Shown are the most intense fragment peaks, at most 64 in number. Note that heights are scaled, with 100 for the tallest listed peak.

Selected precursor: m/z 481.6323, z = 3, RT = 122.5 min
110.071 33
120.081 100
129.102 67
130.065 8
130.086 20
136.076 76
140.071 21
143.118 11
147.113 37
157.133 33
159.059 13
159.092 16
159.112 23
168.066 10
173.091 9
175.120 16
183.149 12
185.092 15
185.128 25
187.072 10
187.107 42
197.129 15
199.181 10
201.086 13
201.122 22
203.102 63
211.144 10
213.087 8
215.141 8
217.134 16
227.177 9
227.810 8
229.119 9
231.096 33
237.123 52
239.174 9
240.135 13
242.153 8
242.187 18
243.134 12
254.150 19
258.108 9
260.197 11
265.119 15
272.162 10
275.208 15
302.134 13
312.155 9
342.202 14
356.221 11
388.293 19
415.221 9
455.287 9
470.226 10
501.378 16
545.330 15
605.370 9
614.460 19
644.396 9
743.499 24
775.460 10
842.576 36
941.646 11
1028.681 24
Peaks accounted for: {"y1-H2O": 129.102, "a2": 203.102, "y1": 147.113, "y7": 842.576, "b2": 231.096, "y6": 743.499, "y9": 1028.681, "y1-NH3": 130.086, "y3": 388.293, "int ALS-H2O": 254.150, "y5": 614.460, "y4": 501.378, "y2": 275.208, "int VEL": 342.202, "b3": 302.134, "int ELL": 356.221, "y8": 941.646, "int ALS": 272.162, "int VELL": 455.287, "b4": 415.221, "b2-H2O": 213.087}
Matches:
* TEALSVVELLLKK [very strong, 99%]
Mods: none
Molecular formula: C66H119N15O20
Matched intensity: 37%
Bond coverage: 11 of 12
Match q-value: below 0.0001
Protein: Proteasome adapter and scaffold protein ECM29 (Ecpas, Q6PDI5)
Location: 1780-1792
Taxon: Mus musculus
Residues the ladder does not order: T1-E2

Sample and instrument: Derived from Mus musculus. Cleaved with trypsin. The instrument in this experiment was Orbitrap Exploris 480; ions were fragmented by HCD.